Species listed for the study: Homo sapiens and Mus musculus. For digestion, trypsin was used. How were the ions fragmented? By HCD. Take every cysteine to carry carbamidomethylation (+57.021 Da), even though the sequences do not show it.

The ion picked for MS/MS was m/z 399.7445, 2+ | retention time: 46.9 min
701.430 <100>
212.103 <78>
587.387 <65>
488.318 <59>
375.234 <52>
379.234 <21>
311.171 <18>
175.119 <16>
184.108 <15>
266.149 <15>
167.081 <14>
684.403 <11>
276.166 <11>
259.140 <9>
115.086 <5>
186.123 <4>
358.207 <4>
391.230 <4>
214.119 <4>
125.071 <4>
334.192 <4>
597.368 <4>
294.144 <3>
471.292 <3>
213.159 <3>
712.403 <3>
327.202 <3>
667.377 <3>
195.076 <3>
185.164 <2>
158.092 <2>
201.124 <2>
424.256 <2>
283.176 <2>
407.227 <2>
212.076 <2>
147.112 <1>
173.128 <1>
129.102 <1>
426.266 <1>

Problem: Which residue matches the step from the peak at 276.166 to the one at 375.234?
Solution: The residue mass of valine (V) is 99.068, which matches the gap of 99.068.

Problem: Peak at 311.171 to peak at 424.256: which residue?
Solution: The difference is 113.085, which corresponds to leucine or isoleucine (L/I), residue mass 113.084.

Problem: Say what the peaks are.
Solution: 701.430 y6; 212.103 b2; 587.387 y5; 488.318 y4; 375.234 y3; 311.171 b3; 175.119 y1; 184.108 a2; 684.403 y6-NH3; 276.166 y2; 259.140 y2-NH3; 186.123 internal NV-CO; 358.207 y3-NH3; 391.230 precursor-NH3++; 214.119 internal NV; 294.144 b3-NH3; 471.292 y4-NH3; 213.159 internal VI; 327.202 internal NVI; 195.076 b2-NH3; 185.164 internal VI-CO; 158.092 y1-NH3; 201.124 internal VT; 424.256 b4; 283.176 a3; 407.227 b4-NH3; 173.128 internal VT-CO

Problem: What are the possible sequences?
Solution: PNVIVTR
How sure: 0.99
Next best: none found

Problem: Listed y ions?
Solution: y1, y2, y3, y4, y5 and y6.

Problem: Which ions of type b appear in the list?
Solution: b2, b3 and b4.

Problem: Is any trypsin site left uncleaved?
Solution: Missed sites: 0.

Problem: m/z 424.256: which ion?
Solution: Peak at m/z 424.256, assigned b4: the first 4 residues (PNVI), charge 1+.